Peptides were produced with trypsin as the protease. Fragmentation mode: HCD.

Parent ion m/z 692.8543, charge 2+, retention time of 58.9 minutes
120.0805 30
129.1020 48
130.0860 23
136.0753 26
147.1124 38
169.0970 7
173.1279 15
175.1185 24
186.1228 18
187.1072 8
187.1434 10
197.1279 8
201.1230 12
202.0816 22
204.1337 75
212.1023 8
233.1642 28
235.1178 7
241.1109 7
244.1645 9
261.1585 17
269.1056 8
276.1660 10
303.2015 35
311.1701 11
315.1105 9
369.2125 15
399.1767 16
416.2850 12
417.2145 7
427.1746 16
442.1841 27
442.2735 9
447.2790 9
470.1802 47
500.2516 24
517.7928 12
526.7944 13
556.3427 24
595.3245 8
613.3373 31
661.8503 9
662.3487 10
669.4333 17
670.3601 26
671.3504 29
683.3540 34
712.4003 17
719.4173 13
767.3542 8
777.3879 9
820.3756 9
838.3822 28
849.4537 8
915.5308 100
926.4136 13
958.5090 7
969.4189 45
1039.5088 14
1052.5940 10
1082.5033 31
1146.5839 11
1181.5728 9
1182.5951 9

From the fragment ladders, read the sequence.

The precursor's neutral mass is 1383.694 Da, given m/z 692.8543 and charge 2+.

y ladder as read from the C-terminus, with water plus a proton (19.018) as the base:
y1 147.1124: +128.0946 = K
y2 204.1337: +57.0213 = G
y3 303.2015: +99.0678 = V
y4 416.2850: +113.0835 = L/I
y? 719.4173: +303.1323 = a gap (could be M(+15.99) + R, in either order)
y? 915.5308: +196.1135 = a gap (could be P + V, in either order)
y? 1052.5940: +137.0632 = H
What remains between the final y ion and the whole peptide (MH+)? 332.11 = an open gap

In the b series, reading runs from the N-terminus and begins at a proton (1.007):
b2 202.0816: +201.0743 = a gap (could be N + S, in either order)
b4 470.1802: +268.0986 = a gap (could be H + M, in either order)
b? 767.3542: +297.1740 = an open gap
b? 838.3822: +71.0280 = A
b? 969.4189: +131.0367 = M
b? 1082.5033: +113.0844 = L/I
b? 1181.5728: +99.0695 = V
Final b -> MH+ less water: 185.12 = a gap (could be G + K, in either order)

From b 202.0816, y 1052.5940 and the neutral mass: 131.03 = M
From b 767.3542, y 719.4173 and the neutral mass: 101.06 = T

Sequence with mass gaps: <gap 201.0743>MH<gap 196.1135>TAMLVGK. Any L could be I.

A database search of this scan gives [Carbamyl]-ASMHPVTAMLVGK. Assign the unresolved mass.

201.0743 Da is [Carbamyl]-AS, whose residues add up to 201.075.
196.1135 Da is PV, whose residues add up to 196.121.
Total: 1383.700 Da calculated, 1383.694 Da from the precursor.

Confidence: firm
Peak annotations: 147.1124 [y1]; 204.1337 [y2]; 303.2015 [y3]; 416.2850 [y4]; 719.4173 [y7]; 915.5308 [y9]; 1052.5940 [y10]; 526.7944 [y10(2+)]; 202.0816 [b2]; 470.1802 [b4]; 767.3542 [b7]; 838.3822 [b8]; 969.4189 [b9]; 1082.5033 [b10]; 1181.5728 [b11]; 129.1020 [y1-H2O]; 130.0860 [y1-NH3]; 186.1228 [y2-H2O]; 187.1072 [y2-NH3]; 517.7928 [y10-H2O(2+)]; 315.1105 [b3-H2O]; 820.3756 [b8-H2O]; 442.1841 [a4]; 173.1279 [VT-CO internal]; 197.1279 [PV internal]; 201.1230 [VT internal]; 235.1178 [HP internal]; 241.1109 [MH-CO internal]; 269.1056 [MH internal]; 369.2125 [PVTA internal]; 417.2145 [TAML internal]; 500.2516 [PVTAM internal]; 613.3373 [PVTAML internal]